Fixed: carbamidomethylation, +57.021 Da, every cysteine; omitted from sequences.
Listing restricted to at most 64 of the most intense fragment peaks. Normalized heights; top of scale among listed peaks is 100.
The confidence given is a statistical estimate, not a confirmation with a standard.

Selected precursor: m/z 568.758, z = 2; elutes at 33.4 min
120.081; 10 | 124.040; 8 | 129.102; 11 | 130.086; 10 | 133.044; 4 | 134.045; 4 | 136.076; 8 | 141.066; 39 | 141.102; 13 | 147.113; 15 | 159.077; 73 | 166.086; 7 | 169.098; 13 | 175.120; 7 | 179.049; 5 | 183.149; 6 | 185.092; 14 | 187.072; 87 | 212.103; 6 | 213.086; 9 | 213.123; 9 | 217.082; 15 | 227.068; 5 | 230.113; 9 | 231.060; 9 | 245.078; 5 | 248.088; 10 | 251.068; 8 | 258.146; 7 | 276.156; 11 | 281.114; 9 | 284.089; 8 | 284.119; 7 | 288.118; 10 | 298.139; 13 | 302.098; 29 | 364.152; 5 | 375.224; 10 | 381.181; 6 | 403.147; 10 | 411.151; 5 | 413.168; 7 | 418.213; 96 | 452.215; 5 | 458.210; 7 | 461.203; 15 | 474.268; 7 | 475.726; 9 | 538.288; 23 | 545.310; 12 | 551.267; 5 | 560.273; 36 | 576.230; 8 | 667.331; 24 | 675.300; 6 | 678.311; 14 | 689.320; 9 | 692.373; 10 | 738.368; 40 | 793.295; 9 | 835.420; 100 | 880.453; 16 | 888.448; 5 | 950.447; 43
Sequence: GEDPAEYVEK
Confidence: secure, 99%
Chemical formula: C49H73N11O20; Matched intensity: 72%; Cleavages seen: 8 of 9; Source protein: Probable alpha-fucosidase A (afcA, Q2USL3); Species: Aspergillus oryzae; Precursor neutral mass: 1135.501 Da; Residues the ladder does not order: G1-E2
Ions assigned: 129.10 is y(1)-H2O, 130.09 is y(1)-NH3, 136.08 is imm. Y, 141.10 is int PA-CO, 147.11 is y(1), 159.08 is a(2), 169.10 is int PA, 185.09 is int DP-CO, 187.07 is b(2), 213.09 is int DP, 217.08 is int ED-CO, 227.07 is int ED-H2O, 245.08 is int ED, 258.15 is y(2)-H2O, 276.16 is y(2), 284.09 is b(3)-H2O, 298.14 is int PAE, 302.10 is b(3), 364.15 is int AEY, 375.22 is y(3), 413.17 is int EDPA, 418.21 is y(7)^2+, 461.20 is int PAEY, 475.73 is y(8)^2+, 538.29 is y(4), 560.27 is int PAEYV, 667.33 is y(5), 738.37 is y(6), 835.42 is y(7), 950.45 is y(8)

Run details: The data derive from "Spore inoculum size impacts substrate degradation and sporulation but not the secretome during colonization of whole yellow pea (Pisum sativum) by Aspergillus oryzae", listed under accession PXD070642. The study's record names Lathyrus oleraceus and Aspergillus oryzae RIB40. Recorded for this sample: material: aqueous extract of colonized pea; time: 7 days; medium: whole yellow pea (solid-state fermentation). Protease: trypsin. Acquisition instrument: Orbitrap Exploris 480.